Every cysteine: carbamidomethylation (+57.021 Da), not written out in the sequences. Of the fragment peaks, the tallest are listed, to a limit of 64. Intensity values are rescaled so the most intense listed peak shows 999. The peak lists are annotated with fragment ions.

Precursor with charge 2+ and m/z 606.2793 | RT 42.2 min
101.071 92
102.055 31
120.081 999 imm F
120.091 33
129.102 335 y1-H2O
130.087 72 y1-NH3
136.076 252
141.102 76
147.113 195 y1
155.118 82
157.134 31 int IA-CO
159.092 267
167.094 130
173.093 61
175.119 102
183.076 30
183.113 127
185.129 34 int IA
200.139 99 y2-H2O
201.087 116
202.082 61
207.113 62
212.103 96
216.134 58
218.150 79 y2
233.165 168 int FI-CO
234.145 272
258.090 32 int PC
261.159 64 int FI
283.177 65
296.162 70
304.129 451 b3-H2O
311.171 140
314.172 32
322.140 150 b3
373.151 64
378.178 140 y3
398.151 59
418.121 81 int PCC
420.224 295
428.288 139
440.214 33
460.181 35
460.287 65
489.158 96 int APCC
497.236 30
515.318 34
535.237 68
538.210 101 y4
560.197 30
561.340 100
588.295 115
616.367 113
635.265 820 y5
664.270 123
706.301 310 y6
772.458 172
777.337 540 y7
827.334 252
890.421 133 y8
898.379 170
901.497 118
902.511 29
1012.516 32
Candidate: SSFIAAPCCAK, confident, 99%
Molecular formula: C51H82N14O16S2; Error: -2.8 ppm; Cleavages seen: 8 of 10; Source protein: (R)-2-hydroxy-4-methylpentanoate CoA-transferase (hadA, Q5U921); Position in protein: 12-22; Precursor neutral mass: 1210.544 Da; Termini: one end was not made by the enzyme; Order not shown by the fragments: S1-F3

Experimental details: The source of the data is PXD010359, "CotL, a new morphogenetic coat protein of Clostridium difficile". Sample source (organism): Clostridioides difficile 630. Spore protein pellets in 8 M urea/100 mM NH4HCO3, sonicated, reduced (TCEP), alkylated (iodoacetamide), digested with Lys-C then trypsin, C18 desalted; nLC-1000 coupled to Q Exactive HF, DDA. Conditions of this sample: strain: 630; material: spores; extract: total spore proteins, urea 8 M. The proteins underwent trypsin digestion. Tandem mass spectra were obtained on Q Exactive HF by means of HCD fragmentation.